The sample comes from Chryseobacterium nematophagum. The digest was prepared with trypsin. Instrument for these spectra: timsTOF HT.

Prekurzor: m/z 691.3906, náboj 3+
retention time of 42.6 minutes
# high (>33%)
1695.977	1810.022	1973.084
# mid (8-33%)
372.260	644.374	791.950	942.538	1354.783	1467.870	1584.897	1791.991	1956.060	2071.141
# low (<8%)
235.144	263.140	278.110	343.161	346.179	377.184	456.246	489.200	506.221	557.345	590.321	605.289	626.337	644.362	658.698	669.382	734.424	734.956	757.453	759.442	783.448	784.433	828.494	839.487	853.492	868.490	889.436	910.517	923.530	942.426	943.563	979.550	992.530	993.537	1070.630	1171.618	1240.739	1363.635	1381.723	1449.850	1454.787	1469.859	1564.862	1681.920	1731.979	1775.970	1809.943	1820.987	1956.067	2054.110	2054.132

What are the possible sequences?
VYNLDINGLKNALSNAPKK (0.99)

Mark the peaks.
y17 1810.022; y18 1973.084; y16 1695.977; y15 2+ 791.950; y13 1354.783; y18-NH3 1956.060; y14 1467.870; y6 644.374; y9 942.538; y3 372.260; y7 757.453; y8 828.494; y10 1070.630; b3 377.184; y12 1240.739; a2 235.144; internal NLD 343.161; b2 263.140; y16-H2O 2+ 839.487; internal NLDI 456.246; y5 557.345; y14-H2O 1449.850; b5 605.289; y13-NH3 2+ 669.382; b8 889.436

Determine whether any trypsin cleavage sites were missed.
2 found, after K10 and K18.

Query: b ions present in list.
b2, b3, b5 and b8.

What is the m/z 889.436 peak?
The peak at m/z 889.436 is b8: the first 8 residues (VYNLDING), charge 1+.

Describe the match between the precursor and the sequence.
The computed m/z is 691.3881; the error is therefore +3.6 ppm.